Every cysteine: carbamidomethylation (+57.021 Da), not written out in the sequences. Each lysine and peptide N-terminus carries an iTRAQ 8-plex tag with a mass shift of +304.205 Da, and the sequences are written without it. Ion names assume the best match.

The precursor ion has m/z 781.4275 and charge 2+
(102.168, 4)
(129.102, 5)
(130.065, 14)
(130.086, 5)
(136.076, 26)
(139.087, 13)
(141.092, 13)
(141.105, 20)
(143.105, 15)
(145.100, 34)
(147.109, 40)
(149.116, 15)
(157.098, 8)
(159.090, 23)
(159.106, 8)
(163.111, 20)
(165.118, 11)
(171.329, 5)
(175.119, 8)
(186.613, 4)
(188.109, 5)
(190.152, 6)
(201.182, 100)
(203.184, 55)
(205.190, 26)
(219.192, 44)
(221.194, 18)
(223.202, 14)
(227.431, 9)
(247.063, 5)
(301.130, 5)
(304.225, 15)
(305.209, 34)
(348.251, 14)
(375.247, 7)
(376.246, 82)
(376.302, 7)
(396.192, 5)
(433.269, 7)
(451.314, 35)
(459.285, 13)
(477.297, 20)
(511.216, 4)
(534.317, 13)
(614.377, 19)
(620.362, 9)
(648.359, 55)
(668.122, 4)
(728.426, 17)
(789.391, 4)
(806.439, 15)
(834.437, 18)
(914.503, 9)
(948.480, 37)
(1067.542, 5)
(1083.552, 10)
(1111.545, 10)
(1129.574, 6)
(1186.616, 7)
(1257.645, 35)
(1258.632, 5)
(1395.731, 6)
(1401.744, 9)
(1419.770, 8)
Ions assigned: {"b1": 376.246, "b4": 648.359, "b6": 948.480, "y1": 451.314, "tag ion": 305.209, "Y immonium": 136.076, "W immonium": 159.090, "b2": 477.297, "y2": 614.377, "b5": 834.437, "y3": 728.426, "a5": 806.439, "a1": 348.251, "b2-H2O": 459.285, "b3": 534.317, "b7": 1111.545, "a7": 1083.552, "a4": 620.362, "y4": 914.503, "y7": 1186.616}
Putative peptide: ATGNWNYK
Confidence: 0.99
Formula: C57[13C]14H108N18[15N]2O19
Mass error: -6.8 ppm
Order not fixed by the main ion series: none

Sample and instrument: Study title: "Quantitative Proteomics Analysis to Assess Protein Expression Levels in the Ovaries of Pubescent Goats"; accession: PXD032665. organism=Capra hircus. The sample: strain: Anhui white goat; material: ovary; itraq mix: prepubertal and pubertal ovaries. The sample was digested using trypsin. Mass spectrometer: Q Exactive HF.